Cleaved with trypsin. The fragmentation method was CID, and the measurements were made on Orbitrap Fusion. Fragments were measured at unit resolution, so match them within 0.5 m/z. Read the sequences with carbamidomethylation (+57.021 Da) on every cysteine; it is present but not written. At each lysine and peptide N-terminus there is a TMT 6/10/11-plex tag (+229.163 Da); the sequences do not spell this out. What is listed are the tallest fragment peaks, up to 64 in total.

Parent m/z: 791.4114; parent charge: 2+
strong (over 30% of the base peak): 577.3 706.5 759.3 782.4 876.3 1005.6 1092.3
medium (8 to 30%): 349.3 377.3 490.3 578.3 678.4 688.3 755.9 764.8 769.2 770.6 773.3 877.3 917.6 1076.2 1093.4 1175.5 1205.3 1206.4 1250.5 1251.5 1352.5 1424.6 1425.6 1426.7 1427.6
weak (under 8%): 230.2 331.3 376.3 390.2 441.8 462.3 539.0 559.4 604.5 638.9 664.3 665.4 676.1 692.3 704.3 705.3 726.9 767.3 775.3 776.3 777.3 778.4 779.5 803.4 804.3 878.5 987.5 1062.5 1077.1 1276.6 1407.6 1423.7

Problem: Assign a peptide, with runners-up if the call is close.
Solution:
1. FLSEPSDAVTMR	99%

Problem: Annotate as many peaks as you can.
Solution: a1 (349.3), b1 (377.3), a2 (462.3), b2 (490.3), y5 or b3 (577.3), a4 (678.4), b4-H2O (688.3), y6 (692.3), b4 (706.5), y7 (779.5), precursor-H2O++ (782.4), b5 (803.4), y8 (876.3), y8 iso1 (877.3), y9 or b7 (1005.6), y10 (1092.3), y10 iso1 (1093.4), b9 (1175.5), b10 (1276.6), b11 (1407.6)

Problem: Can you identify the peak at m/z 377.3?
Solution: Identity of m/z 377.3: b1 - the first residue (F), charge 1+.

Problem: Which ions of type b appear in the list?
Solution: b1, b2, b4, b5, b9, b10 and b11.